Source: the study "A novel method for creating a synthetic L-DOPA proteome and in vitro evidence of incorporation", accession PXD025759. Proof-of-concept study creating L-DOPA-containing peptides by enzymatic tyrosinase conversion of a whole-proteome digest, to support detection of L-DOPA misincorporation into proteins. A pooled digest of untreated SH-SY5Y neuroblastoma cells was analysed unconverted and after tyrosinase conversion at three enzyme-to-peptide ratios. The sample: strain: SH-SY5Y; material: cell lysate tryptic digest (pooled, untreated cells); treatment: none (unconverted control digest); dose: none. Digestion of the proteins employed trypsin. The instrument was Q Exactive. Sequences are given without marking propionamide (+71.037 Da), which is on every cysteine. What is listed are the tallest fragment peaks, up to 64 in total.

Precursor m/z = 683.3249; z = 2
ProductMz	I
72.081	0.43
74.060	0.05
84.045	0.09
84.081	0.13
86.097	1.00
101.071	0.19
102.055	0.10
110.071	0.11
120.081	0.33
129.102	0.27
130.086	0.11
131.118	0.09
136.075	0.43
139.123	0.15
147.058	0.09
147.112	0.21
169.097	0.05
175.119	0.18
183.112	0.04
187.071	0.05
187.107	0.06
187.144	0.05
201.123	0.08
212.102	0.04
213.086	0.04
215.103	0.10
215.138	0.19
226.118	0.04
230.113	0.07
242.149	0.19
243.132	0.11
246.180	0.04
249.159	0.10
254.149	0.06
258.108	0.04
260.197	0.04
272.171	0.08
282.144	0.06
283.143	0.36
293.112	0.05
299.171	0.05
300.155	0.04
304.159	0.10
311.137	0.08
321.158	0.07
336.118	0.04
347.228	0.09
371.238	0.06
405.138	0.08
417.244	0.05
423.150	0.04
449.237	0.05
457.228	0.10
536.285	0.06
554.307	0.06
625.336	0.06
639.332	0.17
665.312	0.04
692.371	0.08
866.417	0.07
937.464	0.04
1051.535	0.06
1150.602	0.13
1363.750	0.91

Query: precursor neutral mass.
M = (m/z − 1.00728) × 2 = 1364.635 Da.

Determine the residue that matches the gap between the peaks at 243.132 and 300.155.
The residue mass of glycine (G) is 57.021, which matches the gap of 57.023.

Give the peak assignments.
175.12 y1, 272.17 y2, 536.29 y4, 692.37 y6, 866.42 y7, 243.13 b2, 300.16 b3, 282.14 b3-H2O, 215.14 a2, 258.11 int(GEA), 72.08 immonium V, 74.06 immonium T, 84.05 immonium E-H2O, 86.10 immonium L/I, 102.06 immonium E, 136.08 immonium Y

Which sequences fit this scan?
LEGEACGVYTPR [99%]

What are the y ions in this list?
y1, y2, y4, y6 and y7.

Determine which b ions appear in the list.
b2 and b3.

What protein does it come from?
Insulin-like growth factor-binding protein 2 (IGFBP2, P18065), residues 93 to 104.